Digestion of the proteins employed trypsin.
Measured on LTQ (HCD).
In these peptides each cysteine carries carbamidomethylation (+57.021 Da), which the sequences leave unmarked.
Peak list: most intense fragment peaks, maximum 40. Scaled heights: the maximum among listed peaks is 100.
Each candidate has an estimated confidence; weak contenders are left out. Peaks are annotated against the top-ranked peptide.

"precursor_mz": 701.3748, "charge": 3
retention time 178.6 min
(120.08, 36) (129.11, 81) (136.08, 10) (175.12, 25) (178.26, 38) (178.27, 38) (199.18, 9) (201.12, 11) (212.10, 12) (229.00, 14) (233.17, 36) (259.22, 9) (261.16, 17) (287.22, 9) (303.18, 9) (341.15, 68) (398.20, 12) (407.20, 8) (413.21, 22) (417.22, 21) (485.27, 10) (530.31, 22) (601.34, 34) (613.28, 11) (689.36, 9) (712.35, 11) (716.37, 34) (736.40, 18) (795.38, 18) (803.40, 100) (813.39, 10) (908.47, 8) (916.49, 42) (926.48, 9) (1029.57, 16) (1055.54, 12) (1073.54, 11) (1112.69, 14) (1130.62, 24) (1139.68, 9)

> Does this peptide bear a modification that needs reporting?
No, there is none to report.

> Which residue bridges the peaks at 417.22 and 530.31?
The separation is 113.09, consistent with leucine or isoleucine (L/I) at residue mass 113.08.

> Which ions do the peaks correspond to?
y1+ +R 175.12, y2+ +Q 303.18, y3+ +N 417.22, y4+ +L 530.31, y5+ +A 601.34, y6+ +D 716.37, y7+ +S 803.40, y8+ +I 916.49, y9+ +L 1029.57, y10+ +T 1130.62, b2+ +FL 261.16, b9+ 1073.54, b9-H2O+ 1055.54, a2+ 233.17, internal VT 201.12, internal PN 212.10, internal PNLCQ 613.28, internal PNLCQV 712.35, immonium F 120.08

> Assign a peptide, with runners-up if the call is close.
FLPNLCQVTLISDALNQR
Est. probability: 99%

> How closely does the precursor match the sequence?
A theoretical m/z of 701.3736 puts the error at +1.7 ppm.

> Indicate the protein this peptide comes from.
Large ribosomal subunit protein bL28 (rpmB, Q2K3M2), residues 29 to 46.

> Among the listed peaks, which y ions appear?
y1, y2, y3, y4, y5, y6, y7, y8, y9 and y10.